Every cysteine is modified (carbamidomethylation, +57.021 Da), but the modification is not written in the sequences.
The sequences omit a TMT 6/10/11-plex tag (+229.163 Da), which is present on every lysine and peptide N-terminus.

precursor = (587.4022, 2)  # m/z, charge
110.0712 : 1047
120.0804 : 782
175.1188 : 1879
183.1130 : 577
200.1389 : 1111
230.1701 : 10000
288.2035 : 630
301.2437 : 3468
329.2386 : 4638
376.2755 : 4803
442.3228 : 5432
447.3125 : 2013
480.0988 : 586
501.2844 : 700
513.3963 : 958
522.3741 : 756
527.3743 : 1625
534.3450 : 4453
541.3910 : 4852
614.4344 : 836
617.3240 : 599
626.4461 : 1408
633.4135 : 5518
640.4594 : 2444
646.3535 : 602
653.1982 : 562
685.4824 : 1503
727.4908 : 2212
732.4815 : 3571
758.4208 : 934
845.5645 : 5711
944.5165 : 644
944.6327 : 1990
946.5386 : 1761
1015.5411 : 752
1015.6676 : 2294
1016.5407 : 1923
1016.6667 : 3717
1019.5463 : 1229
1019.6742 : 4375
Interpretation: VLVVSAK, 99%
Matched intensity: 63%; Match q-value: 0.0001; Residues whose order the peaks leave open: none
Peak annotations:
110.0712 : 1047 unassigned
120.0804 : 782 unassigned
175.1188 : 1879 unassigned
183.1130 : 577 unassigned
200.1389 : 1111 unassigned
230.1701 : 10000 cleaved tag
288.2035 : 630 unassigned
301.2437 : 3468 a1
329.2386 : 4638 b1
376.2755 : 4803 y1
442.3228 : 5432 b2
447.3125 : 2013 y2
480.0988 : 586 unassigned
501.2844 : 700 unassigned
513.3963 : 958 a3
522.3741 : 756 unassigned
527.3743 : 1625 unassigned
534.3450 : 4453 y3
541.3910 : 4852 b3
614.4344 : 836 unassigned
617.3240 : 599 unassigned
626.4461 : 1408 unassigned
633.4135 : 5518 y4
640.4594 : 2444 b4
646.3535 : 602 unassigned
653.1982 : 562 unassigned
685.4824 : 1503 unassigned
727.4908 : 2212 b5
732.4815 : 3571 y5
758.4208 : 934 unassigned
845.5645 : 5711 y6
944.5165 : 644 unassigned
944.6327 : 1990 unassigned
946.5386 : 1761 unassigned
1015.5411 : 752 unassigned
1015.6676 : 2294 unassigned
1016.5407 : 1923 unassigned
1016.6667 : 3717 unassigned
1019.5463 : 1229 unassigned
1019.6742 : 4375 unassigned

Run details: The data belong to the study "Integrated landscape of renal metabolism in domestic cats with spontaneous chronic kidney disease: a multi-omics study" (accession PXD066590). Sample species: Felis catus. Sample details: material: kidney medulla. Digestion enzyme: trypsin. The experiment used Orbitrap Fusion Lumos as its mass spectrometer.